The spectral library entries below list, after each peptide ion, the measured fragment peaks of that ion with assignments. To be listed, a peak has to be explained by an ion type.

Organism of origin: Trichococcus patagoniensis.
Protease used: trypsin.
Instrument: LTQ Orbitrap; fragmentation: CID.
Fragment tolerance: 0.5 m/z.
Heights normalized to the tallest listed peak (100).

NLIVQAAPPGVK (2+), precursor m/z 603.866
227.96 9 b2
341.27 28 b3
433.69 4 y9^2
439.88 14 b4
490.12 7 y10^2
497.22 100 y5
568.11 35 y6 or b5
594.91 2 parent-H2O^2
639.34 33 y7
693.31 27 b7-NH3
710.17 81 b7
767.26 29 y8
807.27 2 b8
866.40 55 y9
979.29 20 y10
Conf.: very strong

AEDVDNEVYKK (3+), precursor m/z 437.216
173.04 5 a2
200.85 8 b2
390.65 3 y6^2
448.36 3 y7^2
497.58 6 y8^2
555.25 100 y9^2
610.90 5 y10-H2O^2
619.78 16 y10^2
Conf.: very strong

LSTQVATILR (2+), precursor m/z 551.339
288.19 15 y2
412.24 8 b4-H2O
442.22 100 y8-H2O^2
451.17 24 y8^2
501.26 9 a5
502.27 12 y4
529.27 21 b5
573.32 47 y5
672.52 29 y6
800.36 7 y7
Conf.: very strong